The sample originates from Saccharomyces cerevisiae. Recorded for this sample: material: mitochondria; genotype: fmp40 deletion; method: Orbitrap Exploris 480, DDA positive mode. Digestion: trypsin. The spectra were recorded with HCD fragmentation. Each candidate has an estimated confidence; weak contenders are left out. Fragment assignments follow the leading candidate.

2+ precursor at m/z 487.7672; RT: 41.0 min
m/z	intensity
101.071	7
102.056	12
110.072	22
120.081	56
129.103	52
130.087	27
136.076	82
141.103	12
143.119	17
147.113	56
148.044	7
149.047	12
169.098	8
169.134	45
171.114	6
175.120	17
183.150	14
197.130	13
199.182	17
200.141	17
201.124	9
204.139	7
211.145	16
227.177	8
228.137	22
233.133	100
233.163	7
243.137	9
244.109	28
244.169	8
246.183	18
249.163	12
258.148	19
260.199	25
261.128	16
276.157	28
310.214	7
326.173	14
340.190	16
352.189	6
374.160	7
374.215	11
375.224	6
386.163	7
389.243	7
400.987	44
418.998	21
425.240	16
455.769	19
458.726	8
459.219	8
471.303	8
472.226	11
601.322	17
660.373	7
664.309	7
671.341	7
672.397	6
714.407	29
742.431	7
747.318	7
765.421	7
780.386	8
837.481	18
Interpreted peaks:
147.113	y1 +K
276.157	y2 +E
389.243	y3 +L
601.322	y5 +DP
714.407	y6 +L
261.128	b2 +M(+15.99)I
374.215	b3 +L
129.103	y1-H2O
130.087	y1-NH3
258.148	y2-H2O
197.130	b2-CH4SO
310.214	b3-CH4SO
425.240	b4-CH4SO
233.133	a2
455.769	prec-CH4SO^2+
326.173	internal LDP
340.190	internal PLE
102.056	imm(E)
Top hit: M(+15.99)ILDPLEK
Confidence in the match: 99%
PTMs: oxidation on M1 | Precursor error: +4.5 ppm | Backbone bonds with an ion: 5 of 7 | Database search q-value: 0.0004 | Source protein: Lipoyl synthase, mitochondrial (LIP5, P32875) | Position in protein: 102-109 | Protein's organism: Saccharomyces cerevisiae | Measured neutral mass: 973.520 Da | Order taken from the database: M1-I2, D4-P5